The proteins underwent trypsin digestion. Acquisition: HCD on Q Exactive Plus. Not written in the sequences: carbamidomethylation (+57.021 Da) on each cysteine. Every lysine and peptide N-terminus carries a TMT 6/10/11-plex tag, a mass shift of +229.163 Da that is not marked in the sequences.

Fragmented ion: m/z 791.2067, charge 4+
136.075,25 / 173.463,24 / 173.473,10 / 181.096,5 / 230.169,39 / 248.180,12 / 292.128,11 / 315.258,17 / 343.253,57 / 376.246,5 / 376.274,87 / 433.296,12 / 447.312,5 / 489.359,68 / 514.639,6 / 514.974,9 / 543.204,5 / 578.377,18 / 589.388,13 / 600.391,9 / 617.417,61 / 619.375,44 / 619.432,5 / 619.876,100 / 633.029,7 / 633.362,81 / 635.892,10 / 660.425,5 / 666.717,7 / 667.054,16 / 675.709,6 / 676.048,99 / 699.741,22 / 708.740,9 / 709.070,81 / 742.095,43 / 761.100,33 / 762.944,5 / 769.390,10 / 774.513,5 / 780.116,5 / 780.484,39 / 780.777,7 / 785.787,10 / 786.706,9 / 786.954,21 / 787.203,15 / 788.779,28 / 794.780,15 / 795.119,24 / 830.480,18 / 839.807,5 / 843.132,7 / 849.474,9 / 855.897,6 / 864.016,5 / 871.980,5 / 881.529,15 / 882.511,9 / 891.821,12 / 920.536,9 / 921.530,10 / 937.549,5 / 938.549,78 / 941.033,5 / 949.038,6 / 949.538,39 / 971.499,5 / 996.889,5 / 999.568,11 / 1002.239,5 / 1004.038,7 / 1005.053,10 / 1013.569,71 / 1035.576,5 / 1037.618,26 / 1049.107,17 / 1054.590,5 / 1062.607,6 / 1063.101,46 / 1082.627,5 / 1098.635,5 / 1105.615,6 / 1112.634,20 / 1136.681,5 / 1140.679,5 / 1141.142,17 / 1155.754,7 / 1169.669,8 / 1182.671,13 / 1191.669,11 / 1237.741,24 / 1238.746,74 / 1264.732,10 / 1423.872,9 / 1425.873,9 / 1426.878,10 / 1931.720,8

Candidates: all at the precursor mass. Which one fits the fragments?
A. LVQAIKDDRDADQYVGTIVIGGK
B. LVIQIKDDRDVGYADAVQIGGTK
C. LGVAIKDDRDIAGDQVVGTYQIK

C (LGVAIKDDRDIAGDQVVGTYQIK).

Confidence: secure
Fragment ions: 676.048 -> b15+++; 376.274 -> y1; 633.362 -> b14+++; 709.070 -> b16+++; 938.549 -> y6; 1013.569 -> b15++; 489.359 -> y2; 617.417 -> y3; 343.253 -> b1; 1063.101 -> b16++; 742.095 -> b17+++; 780.484 -> y4; 949.538 -> b14++; 230.169 -> intact tag; 761.100 -> b18+++; 1037.618 -> y7; 136.075 -> imm. Y; 795.119 -> b19+++ 13C; 786.954 -> p-NH3++++; 1112.634 -> b17++; 578.377 -> b7++; 315.258 -> a1; 1141.142 -> b18++; 794.780 -> b19+++; 787.203 -> p-NH3++++ 13C; 881.529 -> y5; 1182.671 -> b19-H2O++; 891.821 -> b21+++; 292.128 -> internal YQ; 1191.669 -> b19++; 1426.878 -> b9; 1005.053 -> b15-NH3++; 1264.732 -> y9; 635.892 -> b8++; 600.391 -> y3-NH3; 920.536 -> y6-H2O; 514.974 -> b10+++ 13C; 786.706 -> p-H2O++++; 1155.754 -> b7; 1004.038 -> y16++; 514.639 -> b10+++; 762.944 -> b10-NH3++; 1136.681 -> y8; 1054.590 -> b16-NH3++; 941.033 -> b14-NH3++